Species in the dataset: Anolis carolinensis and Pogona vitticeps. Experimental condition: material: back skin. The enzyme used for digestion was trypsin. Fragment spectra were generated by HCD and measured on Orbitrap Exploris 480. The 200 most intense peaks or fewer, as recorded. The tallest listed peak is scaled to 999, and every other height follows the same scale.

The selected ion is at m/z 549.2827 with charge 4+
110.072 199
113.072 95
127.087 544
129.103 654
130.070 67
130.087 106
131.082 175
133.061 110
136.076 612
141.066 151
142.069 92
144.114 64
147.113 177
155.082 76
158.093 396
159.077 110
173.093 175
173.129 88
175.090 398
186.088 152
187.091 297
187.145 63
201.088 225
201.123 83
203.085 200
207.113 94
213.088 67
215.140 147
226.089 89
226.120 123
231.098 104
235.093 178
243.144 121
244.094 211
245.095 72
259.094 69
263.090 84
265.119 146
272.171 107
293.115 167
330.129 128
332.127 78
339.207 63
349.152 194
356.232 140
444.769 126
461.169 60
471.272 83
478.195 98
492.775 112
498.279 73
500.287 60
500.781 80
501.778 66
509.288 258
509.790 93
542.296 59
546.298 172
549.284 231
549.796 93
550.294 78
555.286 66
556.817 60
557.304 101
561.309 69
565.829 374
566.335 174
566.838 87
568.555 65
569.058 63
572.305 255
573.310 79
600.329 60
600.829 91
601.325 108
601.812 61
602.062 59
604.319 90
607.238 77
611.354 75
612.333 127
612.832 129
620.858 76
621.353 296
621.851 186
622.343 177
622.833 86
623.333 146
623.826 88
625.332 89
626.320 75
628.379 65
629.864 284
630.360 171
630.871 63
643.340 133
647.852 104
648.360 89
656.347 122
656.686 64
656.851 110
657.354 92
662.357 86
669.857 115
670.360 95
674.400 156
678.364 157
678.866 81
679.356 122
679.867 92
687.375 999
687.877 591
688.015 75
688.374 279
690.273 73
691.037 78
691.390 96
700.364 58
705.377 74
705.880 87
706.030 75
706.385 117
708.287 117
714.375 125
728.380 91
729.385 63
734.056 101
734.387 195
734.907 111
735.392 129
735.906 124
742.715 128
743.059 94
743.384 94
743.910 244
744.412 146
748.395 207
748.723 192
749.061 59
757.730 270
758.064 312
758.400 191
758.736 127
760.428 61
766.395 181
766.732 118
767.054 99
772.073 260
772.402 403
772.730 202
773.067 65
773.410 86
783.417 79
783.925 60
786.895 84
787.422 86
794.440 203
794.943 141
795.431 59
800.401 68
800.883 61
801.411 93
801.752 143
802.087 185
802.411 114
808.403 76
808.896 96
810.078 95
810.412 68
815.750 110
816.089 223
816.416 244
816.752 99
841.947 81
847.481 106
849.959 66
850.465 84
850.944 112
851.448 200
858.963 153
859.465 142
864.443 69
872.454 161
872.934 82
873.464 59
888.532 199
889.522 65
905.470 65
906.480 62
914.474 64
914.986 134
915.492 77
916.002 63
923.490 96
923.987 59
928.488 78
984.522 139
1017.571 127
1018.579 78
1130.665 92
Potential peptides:
  NAYEETLDQLETIKRENK (99%)
Mods: none; Molecular formula: C93H152N26O35; Calculated mass: 2193.0913 Da; Error: +4.7 ppm; Matched intensity: 38%; Cleavages seen: 14 of 17; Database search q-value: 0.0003; Taxon: Anolis carolinensis; Residues the ladder does not order: N1-A2, T12-I13, R15-E16
Interpreted peaks:
y1-H2O: 129.103
y1-NH3: 130.087
y2(2+): 131.082
Y immonium: 136.076
y1: 147.113
a2: 158.093
b2: 186.088
y3-NH3(2+): 187.091
y2-H2O: 243.144
b3-NH3: 332.127
b3: 349.152
y7(2+): 444.769
b4-NH3: 461.169
b4: 478.195
y8-H2O(2+): 500.287
y8-NH3(2+): 500.781
y8(2+): 509.288
y8(2+) 13C: 509.790
y4: 546.298
precursor(4+): 549.284
y9(2+): 565.829
y9(2+) 13C: 566.335
y9(2+) 13C2: 566.838
b5: 607.238
y10-H2O(2+): 620.858
y10-NH3(2+): 621.353
y10-NH3(2+) 13C: 621.851
y10(2+): 629.864
y10(2+) 13C: 630.360
y5: 674.400
y11-H2O(2+): 678.364
y11-H2O(2+) 13C: 678.866
y11(2+): 687.375
y11(2+) 13C: 687.877
y11(2+) 13C2: 688.374
b6-H2O: 690.273
b6: 708.287
y12-H2O(2+): 734.907
y12(2+): 743.910
y12(2+) 13C: 744.412
y13(2+): 794.440
y13(2+) 13C: 794.943
y14-H2O(2+): 849.959
y14-H2O(2+) 13C: 850.465
y14(2+): 858.963
y14(2+) 13C: 859.465
y7: 888.532
y15-H2O(2+): 914.474
y15(2+): 923.490
y15(2+) 13C: 923.987
y8: 1017.571
y8 13C: 1018.579
y9: 1130.665